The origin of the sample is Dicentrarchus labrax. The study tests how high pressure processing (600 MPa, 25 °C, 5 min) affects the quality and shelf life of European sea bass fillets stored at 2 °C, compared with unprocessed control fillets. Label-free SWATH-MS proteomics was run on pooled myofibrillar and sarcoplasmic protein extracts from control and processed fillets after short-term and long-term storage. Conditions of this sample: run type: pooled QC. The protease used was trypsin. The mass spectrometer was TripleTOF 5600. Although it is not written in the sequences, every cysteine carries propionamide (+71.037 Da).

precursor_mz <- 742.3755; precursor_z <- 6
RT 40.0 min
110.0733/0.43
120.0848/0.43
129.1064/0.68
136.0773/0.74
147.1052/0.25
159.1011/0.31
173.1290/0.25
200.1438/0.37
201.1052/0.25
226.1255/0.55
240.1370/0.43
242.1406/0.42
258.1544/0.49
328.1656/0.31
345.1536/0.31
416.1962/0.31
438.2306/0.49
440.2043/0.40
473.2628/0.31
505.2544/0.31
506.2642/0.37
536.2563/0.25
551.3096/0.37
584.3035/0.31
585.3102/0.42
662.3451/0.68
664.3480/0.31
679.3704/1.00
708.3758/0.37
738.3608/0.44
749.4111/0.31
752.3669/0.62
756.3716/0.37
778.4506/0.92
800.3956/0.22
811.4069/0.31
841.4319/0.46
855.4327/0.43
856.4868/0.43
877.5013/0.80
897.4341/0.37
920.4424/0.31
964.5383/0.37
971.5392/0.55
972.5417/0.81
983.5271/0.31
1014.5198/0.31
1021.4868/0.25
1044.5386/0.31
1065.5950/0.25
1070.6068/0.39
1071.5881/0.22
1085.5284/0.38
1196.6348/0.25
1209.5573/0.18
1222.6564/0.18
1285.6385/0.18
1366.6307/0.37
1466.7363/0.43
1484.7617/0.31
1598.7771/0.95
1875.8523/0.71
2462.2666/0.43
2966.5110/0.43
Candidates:
  AEAHFSLVHYAGTVDYNITGWLDKNKDPLNDSVVQLYQK, 90%
PTMs: none; Formula: C202H302N52O62; Mass error: +0.4 ppm; Bonds covered: 11 of 38; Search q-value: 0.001; Neutral mass: 4448.209 Da; Order not fixed by the main ion series: A1-L7, H9-V14, Y16-N17, I18-D31, Y37-K39
Ions assigned: [(110.07, "immonium H"), (136.08, "immonium Y"), (345.15, "internal TGW"), (438.23, "y3"), (551.31, "y4"), (662.35, "y5-NH3"), (679.37, "y5"), (738.36, "b7-H2O"), (756.37, "b7"), (778.45, "y6"), (855.43, "b8"), (877.50, "y7"), (964.54, "y8"), (1366.63, "b13-H2O"), (1598.78, "b15"), (1875.85, "b17"), (2966.51, "y25")]